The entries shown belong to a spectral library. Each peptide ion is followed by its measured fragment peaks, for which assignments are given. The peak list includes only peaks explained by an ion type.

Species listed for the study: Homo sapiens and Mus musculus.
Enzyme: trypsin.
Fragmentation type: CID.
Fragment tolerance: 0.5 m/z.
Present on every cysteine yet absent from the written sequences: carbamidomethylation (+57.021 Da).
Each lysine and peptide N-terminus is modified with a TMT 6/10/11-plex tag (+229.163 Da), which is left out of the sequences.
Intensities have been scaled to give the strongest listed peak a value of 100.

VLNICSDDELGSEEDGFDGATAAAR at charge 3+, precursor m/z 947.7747
{489.2, 20} y5,
{556.2, 11} b3,
{669.4, 21} b4,
{732.0, 32} y8,
{829.3, 25} b5,
{879.4, 11} y9,
{918.3, 19} y10-H2O,
{936.6, 100} y10,
{1031.4, 11} b7,
{1051.1, 15} y11,
{1055.5, 35} b17++,
{1146.4, 15} b8,
{1167.9, 17} b20-H2O++,
{1176.7, 34} b20++,
{1180.3, 46} y12,
{1263.0, 12} b22++,
{1275.4, 47} b9,
{1276.4, 12} b9 M+1,
{1298.7, 43} b23++,
{1334.2, 16} b24++,
{1445.4, 16} b11,
{1453.3, 26} y15
Estimated probability: 0.99

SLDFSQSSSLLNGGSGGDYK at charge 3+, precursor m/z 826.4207
{376.0, 36} y1,
{539.3, 47} y2,
{540.4, 15} y2 M+1,
{632.4, 76} b10-H2O++,
{654.3, 16} y3,
{655.6, 12} y11++,
{697.8, 94} b11++,
{711.3, 54} y4,
{768.3, 94} y5,
{769.4, 26} y5 M+1,
{783.4, 13} b13++,
{812.3, 79} b14++,
{855.2, 23} y6 or b15++,
{907.3, 40} b6,
{912.5, 45} y7 or b17++,
{969.5, 30} y8,
{1051.7, 100} b19++,
{1066.4, 23} y9-NH3,
{1081.3, 27} b8 or y19++,
{1150.4, 14} b9-H2O,
{1281.5, 15} b10,
{1394.6, 14} b11
Estimated probability: 0.99

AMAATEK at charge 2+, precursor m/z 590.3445
{301.1, 30} b1,
{376.1, 58} y1,
{377.2, 8} y1 M+1,
{404.2, 14} a2,
{432.0, 34} b2,
{433.0, 7} b2 M+1,
{503.0, 33} b3,
{504.0, 5} b3 M+1,
{505.3, 17} y2,
{506.4, 7} y2 M+1,
{581.5, 100} p-H2O++,
{606.3, 21} y3,
{675.3, 12} b5,
{677.3, 26} y4,
{748.2, 52} y5,
{749.2, 9} y5 M+1,
{786.2, 6} b6-H2O,
{804.2, 30} b6,
{805.3, 10} b6 M+1,
{879.4, 45} y6
Estimated probability: 0.98

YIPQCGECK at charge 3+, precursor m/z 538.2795
{268.6, 29} y2++,
{352.8, 10} y4-H2O++,
{361.7, 17} y4++,
{366.5, 30} b4++,
{376.1, 60} y1,
{377.1, 5} y1 M+1,
{432.8, 10} y5-H2O++,
{441.5, 78} y5++,
{446.3, 89} b5++,
{474.6, 21} b6++,
{506.2, 100} b2,
{507.4, 29} b2 M+1,
{532.3, 75} p-H2O+++,
{536.3, 7} y2,
{554.2, 49} y7++,
{619.2, 38} b8++,
{665.2, 11} y3,
{722.2, 35} y4,
{723.2, 6} y4 M+1,
{731.3, 86} b4,
{732.4, 34} b4 M+1,
{891.3, 28} b5,
{892.2, 7} b5 M+1,
{948.3, 4} b6,
{1077.4, 13} b7,
{1078.5, 5} b7 M+1
Estimated probability: 0.99